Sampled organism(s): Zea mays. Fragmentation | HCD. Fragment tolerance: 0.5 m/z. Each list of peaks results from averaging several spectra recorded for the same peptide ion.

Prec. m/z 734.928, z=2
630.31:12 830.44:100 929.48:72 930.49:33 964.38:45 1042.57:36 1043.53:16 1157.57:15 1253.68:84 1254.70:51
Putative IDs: {"SKPNLVLSNIDLR": "90%"}
Modifications: none
Formula: C64H113N19O20
Matched intensity: 87%
Backbone bonds with an ion: 5 of 12
Stretches of unproven order: S1-K2, P3-N4, L7-S8, N9-R13
Fragment matches:
830.44,y7
1253.68,y11
929.48,y8
1254.70,y11 isotope
1042.57,y9
930.49,y8 isotope
1043.53,y9 isotope
630.31,y5